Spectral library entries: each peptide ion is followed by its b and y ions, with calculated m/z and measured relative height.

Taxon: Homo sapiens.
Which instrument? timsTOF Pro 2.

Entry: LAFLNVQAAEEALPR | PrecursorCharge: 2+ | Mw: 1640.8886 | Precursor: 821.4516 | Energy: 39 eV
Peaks
(272.172, 66) <y2>
(332.197, 63) <b3>
(385.256, 17) <y3>
(445.281, 36) <b4>
(456.293, 23) <y4>
(559.324, 27) <b5>
(585.336, 35) <y5>
(658.392, 41) <b6>
(714.378, 30) <y6>
(785.415, 33) <y7>
(786.451, 25) <b7>
(856.452, 52) <y8>
(857.488, 35) <b8>
(928.525, 6) <b9>
(984.511, 100) <y9>
(1057.568, 11) <b10>
(1083.579, 27) <y10>
(1186.610, 7) <b11>
(1197.622, 99) <y11>
(1257.647, 6) <b12>
(1310.706, 15) <y12>
(1457.775, 7) <y13>
//

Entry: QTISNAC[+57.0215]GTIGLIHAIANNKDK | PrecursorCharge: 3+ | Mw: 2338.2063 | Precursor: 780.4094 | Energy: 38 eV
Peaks
(262.140, 41) <y2>
(505.773, 68) <y9++>
(562.315, 81) <y10++>
(689.358, 35) <y6>
(703.909, 100) <y13++>
(733.875, 56) <b14++>
(782.944, 15) <y15++>
(802.442, 66) <y7>
(862.959, 78) <y16++>
(873.479, 37) <y8>
(898.478, 91) <y17++>
(955.499, 43) <y18++>
(999.015, 68) <y19++>
(1010.538, 72) <y9>
(1055.557, 32) <y20++>
(1293.727, 34) <y12>
//

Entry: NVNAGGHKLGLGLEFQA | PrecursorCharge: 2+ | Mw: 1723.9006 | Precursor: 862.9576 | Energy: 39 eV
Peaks
(328.162, 27) <b3>
(365.182, 54) <y3>
(399.199, 79) <b4>
(513.242, 62) <b6>
(607.309, 13) <y5>
(650.300, 31) <b7>
(664.330, 37) <y6>
(778.395, 58) <b8>
(834.436, 73) <y8>
(891.480, 85) <b9>
(947.520, 15) <y9>
(948.501, 15) <b10>
(1061.585, 64) <b11>
(1075.615, 14) <y10>
(1212.674, 33) <y11>
(1231.691, 38) <b13>
(1269.695, 33) <y12>
(1326.716, 14) <y13>
(1360.733, 65) <b14>
(1397.754, 100) <y14>
(1507.802, 21) <b15>
//